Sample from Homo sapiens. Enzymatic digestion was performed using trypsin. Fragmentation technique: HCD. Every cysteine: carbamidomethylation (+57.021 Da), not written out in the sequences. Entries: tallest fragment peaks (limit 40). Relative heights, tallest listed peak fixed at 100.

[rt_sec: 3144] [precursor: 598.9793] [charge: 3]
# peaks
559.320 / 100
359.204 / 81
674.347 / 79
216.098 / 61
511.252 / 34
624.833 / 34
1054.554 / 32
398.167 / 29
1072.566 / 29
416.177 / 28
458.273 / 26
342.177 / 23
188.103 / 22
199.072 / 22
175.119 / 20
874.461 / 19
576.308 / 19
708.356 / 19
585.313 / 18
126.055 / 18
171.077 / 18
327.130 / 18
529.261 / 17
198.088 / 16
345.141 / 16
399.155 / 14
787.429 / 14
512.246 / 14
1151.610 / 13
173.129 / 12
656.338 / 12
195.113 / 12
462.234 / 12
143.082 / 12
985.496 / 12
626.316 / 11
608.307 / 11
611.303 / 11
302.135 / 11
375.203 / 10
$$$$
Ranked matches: {"NTEALPPPTSLDTVPSR": 0.99}
Elemental formula: C77H127N21O28; Error: +0.1 ppm; Share of listed intensity explained: 87%; Backbone bonds with an ion: 13 of 16; Protein match: Procollagen galactosyltransferase 2 (COLGALT2, Q8IYK4); Position in protein: 607-623; Species: Homo sapiens; Neutral mass: 1793.916 Da; Order not shown by the fragments: N1-T2, P8-T9, P15-S16
What each peak is: 559.320 y5, 359.204 y3, 674.347 y6, 216.098 b2, 511.252 b5-H2O, 624.833 y12-H2O++, 1054.554 y10-H2O, 398.167 b4-H2O, 1072.566 y10, 416.177 b4, 458.273 y4, 342.177 y3-NH3, 188.103 a2, 199.072 b2-NH3, 175.119 y1, 874.461 y8, 576.308 y11-H2O++, 585.313 y11++, 327.130 b3-H2O, 529.261 b5, 198.088 b2-H2O, 345.141 b3, 399.155 b4-NH3, 787.429 y7, 1151.610 y11-H2O, 656.338 y6-H2O, 195.113 int. PP, 626.316 b6, 608.307 b6-H2O, 611.303 int. PPTSLD, 302.135 int. TEA